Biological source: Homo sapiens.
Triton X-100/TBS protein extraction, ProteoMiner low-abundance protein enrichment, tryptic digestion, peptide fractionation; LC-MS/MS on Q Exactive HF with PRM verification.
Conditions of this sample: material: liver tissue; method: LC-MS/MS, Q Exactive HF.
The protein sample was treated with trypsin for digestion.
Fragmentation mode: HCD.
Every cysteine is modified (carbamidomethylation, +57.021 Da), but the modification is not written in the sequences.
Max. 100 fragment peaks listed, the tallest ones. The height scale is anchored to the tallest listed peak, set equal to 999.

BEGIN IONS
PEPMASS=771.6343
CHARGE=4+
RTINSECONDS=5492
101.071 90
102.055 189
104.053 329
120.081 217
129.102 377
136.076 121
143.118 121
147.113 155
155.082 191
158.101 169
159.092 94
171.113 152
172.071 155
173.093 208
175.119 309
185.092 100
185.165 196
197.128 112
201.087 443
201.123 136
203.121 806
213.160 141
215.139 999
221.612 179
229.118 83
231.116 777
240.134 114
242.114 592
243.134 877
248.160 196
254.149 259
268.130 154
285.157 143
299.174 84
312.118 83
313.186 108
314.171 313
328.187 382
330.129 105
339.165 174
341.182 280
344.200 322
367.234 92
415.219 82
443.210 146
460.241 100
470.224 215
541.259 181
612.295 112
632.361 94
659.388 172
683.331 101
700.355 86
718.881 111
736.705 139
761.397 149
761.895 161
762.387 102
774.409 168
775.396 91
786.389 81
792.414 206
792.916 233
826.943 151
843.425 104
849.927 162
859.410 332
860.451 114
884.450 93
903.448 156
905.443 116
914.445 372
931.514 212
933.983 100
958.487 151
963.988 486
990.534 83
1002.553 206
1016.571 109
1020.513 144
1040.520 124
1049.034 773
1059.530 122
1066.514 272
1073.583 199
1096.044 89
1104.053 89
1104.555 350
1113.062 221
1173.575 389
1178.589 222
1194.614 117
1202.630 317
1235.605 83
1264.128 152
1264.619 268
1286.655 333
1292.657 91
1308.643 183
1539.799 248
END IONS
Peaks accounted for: 175.119 (y1 +R), 659.388 (y5), 774.409 (y6 +D), 903.448 (y7 +E), 1066.514 (y8 +Y), 1194.614 (y9 +K), 1308.643 (y10 +N), 718.881 (y11²⁺ +K), 792.414 (y12²⁺ +F), 849.927 (y13²⁺ +D), 914.445 (y14²⁺ +E), 963.988 (y15²⁺ +V), 1020.513 (y16²⁺ +L), 1049.034 (y17²⁺ +G), 1113.062 (y18²⁺ +Q), 1178.589 (y19²⁺ +M), 1235.605 (y20²⁺ +N), 1264.128 (y21²⁺ +G), 243.134 (b2 +LE), 314.171 (b3 +A), 443.210 (b4 +E), 905.443 (y14-H2O²⁺), 1040.520 (y17-NH3²⁺), 1104.053 (y18-H2O²⁺), 1104.555 (y18-NH3²⁺), 215.139 (a2), 415.219 (a4), 285.157 (LGN internal), 299.174 (QGL internal), 312.118 (EAE-H2O internal), 330.129 (EAE internal), 101.071 (imm(Q)), 102.055 (imm(E)), 104.053 (imm(M)), 120.081 (imm(F)), 136.076 (imm(Y)), 792.916 (y12²⁺+i), 1264.619 (y21²⁺+i)
Candidates, best first:
  LEAELGNMQGLVEDFKNKYEDEINKR selected as M+1 - probable, 90%
Modifications: none
Formula: C133H212N36O46S
Matched intensity: 43%
Backbone bonds with an ion: 21 of 25
From protein: Keratin, type II cytoskeletal 8 (KRT8, P05787)
Location: 161-186
Organism: Homo sapiens
Observed mass: 3082.508 Da (M+1 peak)